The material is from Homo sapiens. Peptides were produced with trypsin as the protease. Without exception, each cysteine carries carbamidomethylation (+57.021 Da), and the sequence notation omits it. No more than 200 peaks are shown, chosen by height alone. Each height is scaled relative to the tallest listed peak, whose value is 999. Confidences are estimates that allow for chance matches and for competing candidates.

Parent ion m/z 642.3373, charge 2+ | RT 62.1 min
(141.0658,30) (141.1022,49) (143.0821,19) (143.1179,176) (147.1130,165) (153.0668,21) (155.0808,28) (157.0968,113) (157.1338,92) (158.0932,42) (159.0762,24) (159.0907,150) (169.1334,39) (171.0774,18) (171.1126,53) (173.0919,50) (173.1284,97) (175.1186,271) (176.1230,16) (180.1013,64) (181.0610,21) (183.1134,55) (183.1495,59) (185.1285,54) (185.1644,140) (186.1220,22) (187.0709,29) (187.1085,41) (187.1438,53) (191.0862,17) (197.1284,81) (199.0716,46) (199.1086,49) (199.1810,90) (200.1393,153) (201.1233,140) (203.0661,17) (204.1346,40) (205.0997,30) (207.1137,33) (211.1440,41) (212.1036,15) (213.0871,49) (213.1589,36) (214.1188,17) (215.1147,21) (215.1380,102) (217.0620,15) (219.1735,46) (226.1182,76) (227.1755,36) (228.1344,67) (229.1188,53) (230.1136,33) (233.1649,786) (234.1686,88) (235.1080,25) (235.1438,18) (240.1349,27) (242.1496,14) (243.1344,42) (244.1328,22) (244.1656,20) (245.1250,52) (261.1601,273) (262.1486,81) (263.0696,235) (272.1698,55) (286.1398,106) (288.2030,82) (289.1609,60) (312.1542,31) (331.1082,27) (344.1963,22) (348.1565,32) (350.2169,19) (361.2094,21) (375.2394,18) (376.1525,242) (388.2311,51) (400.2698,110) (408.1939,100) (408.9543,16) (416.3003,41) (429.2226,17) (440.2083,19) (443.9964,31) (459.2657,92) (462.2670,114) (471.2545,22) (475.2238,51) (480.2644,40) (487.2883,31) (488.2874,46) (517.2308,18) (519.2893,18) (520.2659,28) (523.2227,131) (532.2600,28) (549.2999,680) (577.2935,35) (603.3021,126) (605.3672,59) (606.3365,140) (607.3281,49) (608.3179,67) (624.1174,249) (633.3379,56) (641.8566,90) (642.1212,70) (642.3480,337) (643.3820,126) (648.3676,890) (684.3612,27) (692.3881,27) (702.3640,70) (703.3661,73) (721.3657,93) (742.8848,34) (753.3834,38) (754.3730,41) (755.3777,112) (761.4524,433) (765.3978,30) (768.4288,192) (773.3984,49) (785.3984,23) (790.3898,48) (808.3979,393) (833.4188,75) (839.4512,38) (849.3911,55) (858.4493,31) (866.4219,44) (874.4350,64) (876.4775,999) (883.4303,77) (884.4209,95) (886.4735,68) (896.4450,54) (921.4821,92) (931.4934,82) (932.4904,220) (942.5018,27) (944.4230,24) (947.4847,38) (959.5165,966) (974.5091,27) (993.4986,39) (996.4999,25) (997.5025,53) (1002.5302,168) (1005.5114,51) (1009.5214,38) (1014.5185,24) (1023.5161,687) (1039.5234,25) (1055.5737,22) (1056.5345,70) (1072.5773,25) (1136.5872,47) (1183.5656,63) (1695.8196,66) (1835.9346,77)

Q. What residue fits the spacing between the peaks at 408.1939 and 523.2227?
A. The gap is 115.0288, which matches aspartate (D), residue mass 115.0269.

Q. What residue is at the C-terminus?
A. R (arginine).

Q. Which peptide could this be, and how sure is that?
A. FIM(+15.99)DLVSSLSR
Match probability: 99%

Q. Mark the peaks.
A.
158.0932 → y1-17
173.1284 → internal-SL-28
175.1186 → y1
176.1230 → y1 13C
183.1134 → internal-SL-18
185.1644 → internal-LV-28
187.1085 → internal-VS
201.1233 → internal-SL
213.1589 → internal-LV
229.1188 → internal-DL
233.1649 → a2
234.1686 → a2 13C
245.1250 → y2-17
261.1601 → b2
262.1486 → y2
263.0696 → internal-M(+15.99)D
344.1963 → b3-64
375.2394 → y3
376.1525 → internal-IM(+15.99)D
408.1939 → b3
462.2670 → y4
475.2238 → internal-M(+15.99)DLV
523.2227 → b4
549.2999 → y5
633.3379 → p-18^2+
648.3676 → y6
761.4524 → y7
876.4775 → y8
959.5165 → y9-64
1005.5114 → y9-18
1023.5161 → y9
1136.5872 → y10